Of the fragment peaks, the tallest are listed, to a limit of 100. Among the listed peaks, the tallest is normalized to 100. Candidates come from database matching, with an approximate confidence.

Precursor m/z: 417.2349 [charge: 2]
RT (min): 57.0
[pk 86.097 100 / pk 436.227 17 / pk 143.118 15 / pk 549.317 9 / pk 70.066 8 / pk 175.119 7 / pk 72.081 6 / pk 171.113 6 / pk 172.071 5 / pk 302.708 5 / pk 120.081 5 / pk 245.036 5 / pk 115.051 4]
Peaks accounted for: 86.097: imm L/I, 115.051: b2, 120.081: imm F, 143.118: int GL-CO, 171.113: int GL, 172.071: b3, 175.119: y1, 436.227: y3, 549.317: y4
Ranking:
#1 GGGLLFNR (confidence 99%)
PTMs: none
Chemical formula: C37H60N12O10
Mass error: -0.3 ppm
Cleavages seen: 5 of 7
Observed mass: 832.455 Da
Residues whose order the peaks leave open: F6-N7

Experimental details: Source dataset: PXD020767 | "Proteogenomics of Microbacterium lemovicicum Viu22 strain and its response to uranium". Organism: Microbacterium sp. LEw-1055. Conditions of this sample: strain: Viu22. Digestion: trypsin. The instrument used was Q Exactive HF.